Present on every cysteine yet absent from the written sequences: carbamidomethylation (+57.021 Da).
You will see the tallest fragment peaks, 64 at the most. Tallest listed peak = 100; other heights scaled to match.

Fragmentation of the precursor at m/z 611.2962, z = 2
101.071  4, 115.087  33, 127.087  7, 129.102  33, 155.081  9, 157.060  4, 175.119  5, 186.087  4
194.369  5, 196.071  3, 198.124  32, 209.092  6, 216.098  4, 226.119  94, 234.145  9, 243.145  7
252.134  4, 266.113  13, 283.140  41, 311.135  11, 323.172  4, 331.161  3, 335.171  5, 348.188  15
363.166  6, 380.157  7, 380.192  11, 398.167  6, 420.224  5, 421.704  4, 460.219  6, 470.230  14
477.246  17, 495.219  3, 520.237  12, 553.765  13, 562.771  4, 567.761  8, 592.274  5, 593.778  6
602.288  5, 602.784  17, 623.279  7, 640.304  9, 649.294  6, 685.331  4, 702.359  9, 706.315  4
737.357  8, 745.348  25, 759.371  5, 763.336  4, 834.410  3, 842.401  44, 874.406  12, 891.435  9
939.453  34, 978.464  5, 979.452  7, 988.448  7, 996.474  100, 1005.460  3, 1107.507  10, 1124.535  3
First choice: PQGPPPQGDNKS
Estimated confidence: confident, 99%
Mass error: -0.6 ppm
Bonds covered: 9 of 11
Protein match: Basic salivary proline-rich protein 2 (PRB2, P02812)
Species: Homo sapiens
Labelled peaks:
Q immonium	101.071
int. GP-CO	127.087
int. GP	155.081
int. QG	186.087
a2+	198.124
b2-NH3+	209.092
b2+	226.119
y2+	234.145
int. NK	243.145
int. GPP	252.134
b3-NH3+	266.113
b3+	283.140
int. PPQ	323.172
y3-NH3+	331.161
y3+	348.188
b4-NH3+	363.166
b4+	380.192
int. PQGD	398.167
int. PPPQ	420.224
y8++	421.704
b5-NH3+	460.219
y9++	470.230
b5+	477.246
int. PPQGD	495.219
y5+	520.237
y11-H2O++	553.765
y11++	562.771
int. PPPQGD	592.274
parent-H2O++	602.288
parent-NH3++	602.784
int. PQGDNK	640.304
b7-NH3+	685.331
b7+	702.359
y7+	745.348
b8+	759.371
y8+	842.401
b9+	874.406
y9+	939.453
y10-H2O+	978.464
y10-NH3+	979.452
b10+	988.448
y10+	996.474
y11-NH3+	1107.507
y11+	1124.535

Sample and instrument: The sample under study is from Homo sapiens. Sample details: material: saliva; clinical group: healthy; fraction: 7. Fragmentation = HCD.